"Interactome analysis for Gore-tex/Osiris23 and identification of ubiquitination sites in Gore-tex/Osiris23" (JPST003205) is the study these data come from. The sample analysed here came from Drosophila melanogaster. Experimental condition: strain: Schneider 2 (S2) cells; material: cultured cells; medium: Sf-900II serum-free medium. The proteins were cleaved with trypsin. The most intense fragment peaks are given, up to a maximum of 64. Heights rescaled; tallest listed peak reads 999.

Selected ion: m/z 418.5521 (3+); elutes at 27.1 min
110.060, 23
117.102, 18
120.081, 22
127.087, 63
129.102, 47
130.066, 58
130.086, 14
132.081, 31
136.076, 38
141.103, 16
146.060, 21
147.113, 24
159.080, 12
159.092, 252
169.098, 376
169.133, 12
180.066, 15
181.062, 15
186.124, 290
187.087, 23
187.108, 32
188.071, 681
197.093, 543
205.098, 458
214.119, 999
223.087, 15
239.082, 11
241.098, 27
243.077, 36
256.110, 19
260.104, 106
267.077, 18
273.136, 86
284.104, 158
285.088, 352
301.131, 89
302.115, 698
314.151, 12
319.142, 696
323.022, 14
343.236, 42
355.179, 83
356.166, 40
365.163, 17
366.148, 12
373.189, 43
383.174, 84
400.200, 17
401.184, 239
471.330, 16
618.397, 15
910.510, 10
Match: EDVEYFKPVK
Chance of being right: 90%
Competing matches: none
Modifications: none
Chemical formula: C59H88N12O18
Calculated mass: 1252.6340 Da
Precursor error: +0.4 ppm
Observed mass: 1252.634 Da
Ions assigned: y1-18 = 129.10, y3 = 343.24, immonium Y = 136.08, y1 = 147.11, immonium F = 120.08, y4 = 471.33, y5 = 618.40, y1-17 = 130.09, y7 = 910.51